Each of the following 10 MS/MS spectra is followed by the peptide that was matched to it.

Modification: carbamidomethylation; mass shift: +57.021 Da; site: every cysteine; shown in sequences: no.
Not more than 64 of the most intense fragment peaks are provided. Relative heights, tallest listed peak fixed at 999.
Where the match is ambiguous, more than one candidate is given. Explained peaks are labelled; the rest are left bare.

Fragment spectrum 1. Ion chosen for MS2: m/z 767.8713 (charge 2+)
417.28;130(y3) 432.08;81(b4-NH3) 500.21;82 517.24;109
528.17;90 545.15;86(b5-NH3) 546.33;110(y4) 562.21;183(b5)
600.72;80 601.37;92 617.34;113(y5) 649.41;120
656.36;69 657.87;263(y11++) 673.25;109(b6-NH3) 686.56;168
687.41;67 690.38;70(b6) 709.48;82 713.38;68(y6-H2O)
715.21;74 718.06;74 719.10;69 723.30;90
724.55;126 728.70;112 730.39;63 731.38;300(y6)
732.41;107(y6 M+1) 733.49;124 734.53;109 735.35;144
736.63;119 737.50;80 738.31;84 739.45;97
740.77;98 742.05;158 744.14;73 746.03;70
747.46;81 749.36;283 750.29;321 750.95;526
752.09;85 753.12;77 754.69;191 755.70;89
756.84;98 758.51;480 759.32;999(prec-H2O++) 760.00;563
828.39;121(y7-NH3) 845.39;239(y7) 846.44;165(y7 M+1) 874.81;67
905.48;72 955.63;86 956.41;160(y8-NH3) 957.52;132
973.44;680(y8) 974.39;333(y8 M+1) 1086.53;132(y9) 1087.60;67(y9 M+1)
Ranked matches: {"YGNNIQNNAENKR": "99%"}
Mods: none; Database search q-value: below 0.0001; Order not shown by the fragments: Y1-G2, N11-R13

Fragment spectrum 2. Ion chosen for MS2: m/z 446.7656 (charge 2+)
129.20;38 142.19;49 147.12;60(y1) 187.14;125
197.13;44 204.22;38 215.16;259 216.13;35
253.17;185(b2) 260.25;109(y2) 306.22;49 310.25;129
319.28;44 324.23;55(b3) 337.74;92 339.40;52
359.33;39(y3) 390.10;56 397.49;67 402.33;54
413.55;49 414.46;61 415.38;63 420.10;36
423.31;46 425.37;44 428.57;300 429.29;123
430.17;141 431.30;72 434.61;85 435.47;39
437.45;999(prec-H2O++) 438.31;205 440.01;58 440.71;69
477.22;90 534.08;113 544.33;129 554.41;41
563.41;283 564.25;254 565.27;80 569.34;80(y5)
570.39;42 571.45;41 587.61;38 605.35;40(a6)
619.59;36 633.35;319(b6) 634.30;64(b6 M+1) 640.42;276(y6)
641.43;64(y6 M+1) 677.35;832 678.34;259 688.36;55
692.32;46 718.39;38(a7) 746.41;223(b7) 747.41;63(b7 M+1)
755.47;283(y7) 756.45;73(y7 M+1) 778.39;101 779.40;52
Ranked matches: {"HDAPIVLK": "99%"}
Mods: none; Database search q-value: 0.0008; Order not shown by the fragments: P4-I5

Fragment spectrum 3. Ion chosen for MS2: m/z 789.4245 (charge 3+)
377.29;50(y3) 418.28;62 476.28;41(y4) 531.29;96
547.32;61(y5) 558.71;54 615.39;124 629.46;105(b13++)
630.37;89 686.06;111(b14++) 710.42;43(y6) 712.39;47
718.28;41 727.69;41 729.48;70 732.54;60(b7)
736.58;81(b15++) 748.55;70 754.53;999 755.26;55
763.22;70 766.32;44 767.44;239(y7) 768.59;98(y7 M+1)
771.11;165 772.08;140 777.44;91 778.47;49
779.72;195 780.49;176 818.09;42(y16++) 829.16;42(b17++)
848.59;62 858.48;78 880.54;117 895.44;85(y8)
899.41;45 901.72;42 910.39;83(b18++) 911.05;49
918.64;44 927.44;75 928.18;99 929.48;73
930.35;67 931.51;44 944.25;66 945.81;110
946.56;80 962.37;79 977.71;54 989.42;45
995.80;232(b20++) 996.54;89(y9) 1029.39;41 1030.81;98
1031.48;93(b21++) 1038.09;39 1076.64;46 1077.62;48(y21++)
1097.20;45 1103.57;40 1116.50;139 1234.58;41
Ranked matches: {"VIGLHVLGPNAGEITQGYAVAMR": "99%"}
Mods: none; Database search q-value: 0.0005; Order not shown by the fragments: V1-I2, G3-L7, G8-E13, M22-R23

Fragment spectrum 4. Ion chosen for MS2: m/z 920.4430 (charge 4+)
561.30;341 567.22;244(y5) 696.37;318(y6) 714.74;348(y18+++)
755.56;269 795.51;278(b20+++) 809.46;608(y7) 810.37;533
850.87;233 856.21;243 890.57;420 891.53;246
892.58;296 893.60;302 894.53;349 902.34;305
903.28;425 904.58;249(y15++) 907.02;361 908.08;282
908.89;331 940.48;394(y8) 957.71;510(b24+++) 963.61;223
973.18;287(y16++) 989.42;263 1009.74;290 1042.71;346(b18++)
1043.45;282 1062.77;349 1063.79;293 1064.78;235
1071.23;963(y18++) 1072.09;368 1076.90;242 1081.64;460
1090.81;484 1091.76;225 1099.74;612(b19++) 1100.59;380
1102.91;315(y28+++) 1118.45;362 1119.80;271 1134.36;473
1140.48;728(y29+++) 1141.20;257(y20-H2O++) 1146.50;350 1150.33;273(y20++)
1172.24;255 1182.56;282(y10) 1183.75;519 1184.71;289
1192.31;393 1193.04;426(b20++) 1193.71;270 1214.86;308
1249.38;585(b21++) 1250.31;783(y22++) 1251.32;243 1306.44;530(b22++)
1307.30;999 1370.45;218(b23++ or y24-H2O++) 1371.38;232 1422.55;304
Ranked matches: {"MELNYDREEEAGTPVHIVNWLNQMLEGEHPK": "90%"}
Mods: none; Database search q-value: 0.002; Order not shown by the fragments: M1-E2, N4-E9, E10-A11, G12-T13, P14-V15, I17-V18, G27-K31

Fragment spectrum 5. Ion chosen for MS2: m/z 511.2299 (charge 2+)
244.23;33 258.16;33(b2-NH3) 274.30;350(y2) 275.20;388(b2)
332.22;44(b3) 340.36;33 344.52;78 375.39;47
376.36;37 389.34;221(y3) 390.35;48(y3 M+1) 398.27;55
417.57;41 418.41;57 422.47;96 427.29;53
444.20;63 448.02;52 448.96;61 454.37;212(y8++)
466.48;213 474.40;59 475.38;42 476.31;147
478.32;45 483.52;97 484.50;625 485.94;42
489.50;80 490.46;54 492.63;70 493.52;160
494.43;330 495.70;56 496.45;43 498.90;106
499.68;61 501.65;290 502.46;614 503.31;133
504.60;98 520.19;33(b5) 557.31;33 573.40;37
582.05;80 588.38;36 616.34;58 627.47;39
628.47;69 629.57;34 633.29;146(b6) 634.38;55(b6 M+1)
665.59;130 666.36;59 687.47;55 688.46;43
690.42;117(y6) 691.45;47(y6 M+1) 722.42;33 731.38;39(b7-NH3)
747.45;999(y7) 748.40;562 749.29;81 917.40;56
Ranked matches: {"NCGGMIDVR": "99%"}
Mods: only the fixed ones; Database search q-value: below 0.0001; Order not shown by the fragments: G4-M5, V8-R9

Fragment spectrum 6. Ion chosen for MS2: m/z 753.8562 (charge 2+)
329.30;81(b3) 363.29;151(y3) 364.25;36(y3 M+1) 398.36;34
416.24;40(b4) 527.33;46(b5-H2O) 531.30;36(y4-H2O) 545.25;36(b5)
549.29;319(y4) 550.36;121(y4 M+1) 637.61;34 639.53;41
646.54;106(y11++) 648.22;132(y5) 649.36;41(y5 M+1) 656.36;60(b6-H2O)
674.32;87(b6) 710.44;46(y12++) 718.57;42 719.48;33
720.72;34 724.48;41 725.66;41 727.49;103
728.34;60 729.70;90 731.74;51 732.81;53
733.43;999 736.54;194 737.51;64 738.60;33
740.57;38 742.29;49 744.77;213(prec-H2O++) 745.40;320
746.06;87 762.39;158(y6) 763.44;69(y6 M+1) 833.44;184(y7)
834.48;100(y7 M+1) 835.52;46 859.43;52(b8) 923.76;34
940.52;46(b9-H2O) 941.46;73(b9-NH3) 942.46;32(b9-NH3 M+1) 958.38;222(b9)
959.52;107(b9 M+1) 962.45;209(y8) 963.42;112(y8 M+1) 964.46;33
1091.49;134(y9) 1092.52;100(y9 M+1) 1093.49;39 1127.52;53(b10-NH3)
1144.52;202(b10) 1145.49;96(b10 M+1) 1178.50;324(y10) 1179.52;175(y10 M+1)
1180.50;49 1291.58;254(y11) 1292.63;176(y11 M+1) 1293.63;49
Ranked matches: {"SQLSEEANVWSEK": "99%"}
Mods: none; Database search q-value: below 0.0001; Order not shown by the fragments: S11-K13

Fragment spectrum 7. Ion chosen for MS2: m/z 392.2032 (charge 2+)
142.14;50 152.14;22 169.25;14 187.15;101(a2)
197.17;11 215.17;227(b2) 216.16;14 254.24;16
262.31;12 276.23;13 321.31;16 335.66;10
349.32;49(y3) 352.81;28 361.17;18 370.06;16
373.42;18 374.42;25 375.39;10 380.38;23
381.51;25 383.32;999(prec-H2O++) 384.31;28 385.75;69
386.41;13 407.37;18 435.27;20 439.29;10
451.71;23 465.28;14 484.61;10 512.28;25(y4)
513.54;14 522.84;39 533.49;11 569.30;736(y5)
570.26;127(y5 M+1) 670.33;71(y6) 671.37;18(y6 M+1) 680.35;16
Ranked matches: {"LTGYSSR": "99%"}
Mods: none; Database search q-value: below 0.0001; Source protein: Neural cell adhesion molecule 1 (CGI_10021644, K1R7L4); Order not shown by the fragments: S5-R7

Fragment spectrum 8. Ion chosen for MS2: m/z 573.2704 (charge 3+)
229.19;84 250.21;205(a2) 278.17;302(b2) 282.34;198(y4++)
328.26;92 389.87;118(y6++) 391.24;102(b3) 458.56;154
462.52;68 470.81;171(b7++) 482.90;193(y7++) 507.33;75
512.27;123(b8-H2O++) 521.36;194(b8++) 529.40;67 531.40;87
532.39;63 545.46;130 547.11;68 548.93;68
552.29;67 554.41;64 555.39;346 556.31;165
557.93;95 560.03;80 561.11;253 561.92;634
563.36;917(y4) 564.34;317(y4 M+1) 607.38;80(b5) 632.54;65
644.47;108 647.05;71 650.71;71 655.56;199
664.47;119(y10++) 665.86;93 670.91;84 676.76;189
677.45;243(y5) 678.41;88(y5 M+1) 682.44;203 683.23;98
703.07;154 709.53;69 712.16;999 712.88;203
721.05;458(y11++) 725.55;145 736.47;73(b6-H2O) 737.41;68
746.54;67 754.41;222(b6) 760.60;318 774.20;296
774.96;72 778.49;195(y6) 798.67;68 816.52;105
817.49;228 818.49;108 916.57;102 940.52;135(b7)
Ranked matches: {"NYLDTFWTNPQYR": "99%"}
Mods: none; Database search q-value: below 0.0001; Order not shown by the fragments: N1-Y2, D4-T5, P10-R13

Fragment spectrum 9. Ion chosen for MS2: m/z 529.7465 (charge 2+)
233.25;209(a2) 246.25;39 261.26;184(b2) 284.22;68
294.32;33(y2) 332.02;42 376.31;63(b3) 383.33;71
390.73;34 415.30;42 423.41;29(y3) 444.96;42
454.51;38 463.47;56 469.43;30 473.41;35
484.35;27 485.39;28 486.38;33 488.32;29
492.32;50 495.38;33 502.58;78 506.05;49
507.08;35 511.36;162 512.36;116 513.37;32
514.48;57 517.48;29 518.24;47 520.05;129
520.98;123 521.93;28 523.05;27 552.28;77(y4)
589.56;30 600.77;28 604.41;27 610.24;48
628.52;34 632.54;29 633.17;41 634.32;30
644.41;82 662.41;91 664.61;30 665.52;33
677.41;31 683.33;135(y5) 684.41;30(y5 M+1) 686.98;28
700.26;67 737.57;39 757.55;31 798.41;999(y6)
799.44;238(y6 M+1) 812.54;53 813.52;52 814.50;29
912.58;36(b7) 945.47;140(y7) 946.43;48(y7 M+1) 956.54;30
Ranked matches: {"IFDMEEFK": "99%"}
Mods: none; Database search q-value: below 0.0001; Order not shown by the fragments: none

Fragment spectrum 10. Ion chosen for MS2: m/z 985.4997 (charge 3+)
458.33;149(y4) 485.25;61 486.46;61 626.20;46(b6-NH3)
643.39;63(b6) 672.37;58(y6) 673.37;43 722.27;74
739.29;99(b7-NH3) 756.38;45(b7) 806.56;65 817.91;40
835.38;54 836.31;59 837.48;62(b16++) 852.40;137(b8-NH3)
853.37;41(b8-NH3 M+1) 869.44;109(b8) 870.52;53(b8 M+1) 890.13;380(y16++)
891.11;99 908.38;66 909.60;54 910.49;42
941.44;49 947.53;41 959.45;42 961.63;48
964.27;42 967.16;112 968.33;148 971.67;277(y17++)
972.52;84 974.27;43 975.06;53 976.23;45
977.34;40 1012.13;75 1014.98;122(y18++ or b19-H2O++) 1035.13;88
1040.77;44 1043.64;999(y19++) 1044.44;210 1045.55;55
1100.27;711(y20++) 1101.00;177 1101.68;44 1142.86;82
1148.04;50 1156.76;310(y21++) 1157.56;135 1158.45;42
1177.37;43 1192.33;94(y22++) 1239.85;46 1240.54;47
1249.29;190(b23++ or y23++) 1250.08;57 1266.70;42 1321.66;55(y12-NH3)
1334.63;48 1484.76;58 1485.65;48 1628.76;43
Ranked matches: {"LDDNNALLGSYPIDDGM[+15.9949]IIHVVDPTIK": "90%"}
Mods: oxidation on M17; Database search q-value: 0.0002; Order not shown by the fragments: L1-N5, G9-S10, P12-G16, M17-V21, V22-D23, P24-K27

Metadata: The biological source of the sample is Magallana gigas. Digested with trypsin. The fragment scans are low resolution (about ±0.5 m/z).